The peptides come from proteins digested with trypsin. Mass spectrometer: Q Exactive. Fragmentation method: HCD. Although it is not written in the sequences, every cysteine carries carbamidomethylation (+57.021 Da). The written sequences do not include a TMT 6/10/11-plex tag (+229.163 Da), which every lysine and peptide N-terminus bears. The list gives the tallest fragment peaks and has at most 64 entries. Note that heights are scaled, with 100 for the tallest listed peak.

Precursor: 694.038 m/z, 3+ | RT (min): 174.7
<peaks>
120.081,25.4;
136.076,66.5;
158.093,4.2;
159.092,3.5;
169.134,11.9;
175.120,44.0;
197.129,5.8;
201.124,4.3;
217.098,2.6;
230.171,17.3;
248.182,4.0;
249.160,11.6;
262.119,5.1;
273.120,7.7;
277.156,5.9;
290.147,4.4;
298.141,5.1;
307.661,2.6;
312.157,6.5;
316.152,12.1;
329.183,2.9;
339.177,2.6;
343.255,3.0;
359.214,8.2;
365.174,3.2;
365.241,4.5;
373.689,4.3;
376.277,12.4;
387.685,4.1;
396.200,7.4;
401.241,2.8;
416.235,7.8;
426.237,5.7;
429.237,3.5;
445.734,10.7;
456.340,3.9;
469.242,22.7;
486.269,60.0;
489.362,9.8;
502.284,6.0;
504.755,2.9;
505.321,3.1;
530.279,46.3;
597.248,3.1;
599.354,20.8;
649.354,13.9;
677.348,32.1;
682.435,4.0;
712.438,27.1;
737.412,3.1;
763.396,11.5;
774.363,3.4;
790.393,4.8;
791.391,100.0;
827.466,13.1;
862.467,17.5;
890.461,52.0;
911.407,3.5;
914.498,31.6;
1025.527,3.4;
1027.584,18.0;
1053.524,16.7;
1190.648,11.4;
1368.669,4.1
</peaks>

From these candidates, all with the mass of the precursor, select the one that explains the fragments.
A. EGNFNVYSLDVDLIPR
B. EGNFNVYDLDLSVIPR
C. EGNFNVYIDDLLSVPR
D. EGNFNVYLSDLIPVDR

D fits best. Matches (b and y ions) = 13 for A, 10 for B, 11 for C and 17 for D.

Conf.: very strong, 99%
Peak identities: imm F at 120.08; imm Y at 136.08; y1-NH3 at 158.09; internal PV-CO at 169.13; y1 at 175.12; internal PV at 197.13; internal LS at 201.12; whole tag at 230.17; internal YL-CO at 249.16; internal NF at 262.12; y2-NH3 at 273.12; internal YL at 277.16; y2 at 290.15; internal LSD-H2O at 298.14; internal PVD at 312.16; internal LSD at 316.15; b1 at 359.21; b2 at 416.24; internal LSDL at 429.24; y4-NH3 at 469.24; y4 at 486.27; a3 at 502.28; b3 at 530.28; y5 at 599.35; a4 at 649.35; b4 at 677.35; y6 at 712.44; a5 at 763.40; b5-NH3 at 774.36; b5 at 791.39; y7 at 827.47; a6 at 862.47; b6 at 890.46; y8 at 914.50; a7 at 1025.53; y9 at 1027.58; b7 at 1053.52; y10 at 1190.65; b10 at 1368.67